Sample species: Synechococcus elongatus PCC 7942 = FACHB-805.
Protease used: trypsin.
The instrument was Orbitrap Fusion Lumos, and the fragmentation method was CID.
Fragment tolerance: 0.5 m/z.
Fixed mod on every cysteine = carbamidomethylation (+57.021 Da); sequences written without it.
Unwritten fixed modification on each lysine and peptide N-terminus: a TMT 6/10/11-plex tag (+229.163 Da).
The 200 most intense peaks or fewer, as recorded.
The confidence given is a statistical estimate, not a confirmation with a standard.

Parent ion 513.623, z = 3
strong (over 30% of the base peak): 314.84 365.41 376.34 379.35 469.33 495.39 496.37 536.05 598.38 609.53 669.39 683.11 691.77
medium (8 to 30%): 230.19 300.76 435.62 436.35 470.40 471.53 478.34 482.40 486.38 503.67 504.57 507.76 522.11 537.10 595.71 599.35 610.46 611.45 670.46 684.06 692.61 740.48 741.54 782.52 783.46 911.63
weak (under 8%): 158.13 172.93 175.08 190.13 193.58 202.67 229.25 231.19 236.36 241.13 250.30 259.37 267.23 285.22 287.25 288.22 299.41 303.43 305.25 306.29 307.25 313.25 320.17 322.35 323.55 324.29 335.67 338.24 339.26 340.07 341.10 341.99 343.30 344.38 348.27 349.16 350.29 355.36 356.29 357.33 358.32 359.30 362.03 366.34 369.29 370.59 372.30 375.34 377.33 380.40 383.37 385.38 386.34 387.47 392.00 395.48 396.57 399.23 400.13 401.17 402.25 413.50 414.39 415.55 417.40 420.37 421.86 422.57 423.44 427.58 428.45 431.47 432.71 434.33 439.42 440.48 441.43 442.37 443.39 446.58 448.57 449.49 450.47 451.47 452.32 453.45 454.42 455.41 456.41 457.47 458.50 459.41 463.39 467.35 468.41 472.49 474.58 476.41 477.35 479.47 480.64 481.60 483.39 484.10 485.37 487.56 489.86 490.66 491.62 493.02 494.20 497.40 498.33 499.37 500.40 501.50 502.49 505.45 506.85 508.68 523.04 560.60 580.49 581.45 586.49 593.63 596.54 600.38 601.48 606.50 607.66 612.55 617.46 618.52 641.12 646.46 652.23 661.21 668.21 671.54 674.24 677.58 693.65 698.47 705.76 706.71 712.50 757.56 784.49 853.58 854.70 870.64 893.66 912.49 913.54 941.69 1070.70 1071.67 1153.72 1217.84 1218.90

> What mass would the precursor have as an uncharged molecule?
1537.847 Da, found by subtracting 1.00728 from the m/z and multiplying the difference by 3.

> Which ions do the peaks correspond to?
b3 2+ at 314.84 | y2 at 322.35 | b4 2+ at 379.35 | b1 at 386.34 | b5 2+ at 435.62 | y3 at 469.33 | y3 13C at 470.40 | b6 2+ or a2 at 471.53 | b2-NH3 at 482.40 | parent-H2O 3+ at 507.76 | b7 2+ at 536.05 | y4 at 598.38 | y4 13C at 599.35 | b8 2+ at 609.53 | y5 at 669.39 | y5 13C at 670.46 | b9 2+ at 683.11 | b4-NH3 at 740.48 | b4-NH3 13C at 741.54 | b4 at 757.56 | y6 at 782.52 | y6 13C at 783.46 | b5 at 870.64 | y7 at 911.63 | y7 13C at 912.49 | b6 at 941.69 | b7 at 1070.70 | b7 13C at 1071.67

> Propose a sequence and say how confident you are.
- RLEEIAEFFR: secure, 99%